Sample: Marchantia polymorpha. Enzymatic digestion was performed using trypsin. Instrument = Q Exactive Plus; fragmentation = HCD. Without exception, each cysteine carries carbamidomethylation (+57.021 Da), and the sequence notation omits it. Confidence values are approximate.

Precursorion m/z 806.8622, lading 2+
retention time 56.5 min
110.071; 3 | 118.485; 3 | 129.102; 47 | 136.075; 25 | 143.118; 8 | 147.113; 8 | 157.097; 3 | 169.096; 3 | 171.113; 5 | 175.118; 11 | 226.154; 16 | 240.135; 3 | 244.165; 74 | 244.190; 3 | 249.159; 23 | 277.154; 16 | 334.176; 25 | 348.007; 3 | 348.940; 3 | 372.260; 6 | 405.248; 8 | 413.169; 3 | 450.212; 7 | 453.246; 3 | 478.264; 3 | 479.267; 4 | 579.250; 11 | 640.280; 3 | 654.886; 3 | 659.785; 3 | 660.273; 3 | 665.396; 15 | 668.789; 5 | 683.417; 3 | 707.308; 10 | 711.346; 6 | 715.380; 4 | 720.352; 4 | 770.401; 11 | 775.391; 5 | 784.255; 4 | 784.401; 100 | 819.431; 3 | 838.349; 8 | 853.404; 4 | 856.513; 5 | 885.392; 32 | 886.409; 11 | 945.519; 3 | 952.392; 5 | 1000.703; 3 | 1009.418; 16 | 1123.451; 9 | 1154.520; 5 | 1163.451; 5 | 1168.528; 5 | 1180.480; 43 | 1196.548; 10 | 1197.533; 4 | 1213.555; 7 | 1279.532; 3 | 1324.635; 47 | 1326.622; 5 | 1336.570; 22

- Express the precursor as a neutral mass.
  1611.710 Da, i.e. (m/z − 1.00728) × 2.

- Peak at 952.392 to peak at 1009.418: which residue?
  Spacing 57.026 -> glycine (G), residue mass 57.021.

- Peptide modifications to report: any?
  No modifications to list.

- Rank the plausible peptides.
  #1 YLGVGNGNMQEGSMR (prob. 99%)

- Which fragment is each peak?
  1180.480: y11; 136.075: immonium Y; 334.176: b3; 249.159: a2; 1336.570: y13; 277.154: b2; 1009.418: y9; 175.118: y1; 579.250: y5; 707.308: y6; 1123.451: y10; 838.349: y7; 450.212: y4; 952.392: y8; 1163.451: y11-17; 668.789: y13^2+; 640.280: y12^2+; 1279.532: y12; 659.785: y13-18^2+; 660.273: y13-17^2+

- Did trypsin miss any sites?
  None present.

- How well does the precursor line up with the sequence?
  Calculated m/z: 806.8640; error: -2.2 ppm.

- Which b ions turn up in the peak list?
  b2 and b3.

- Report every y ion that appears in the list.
  y1, y4, y5, y6, y7, y8, y9, y10, y11, y12 and y13.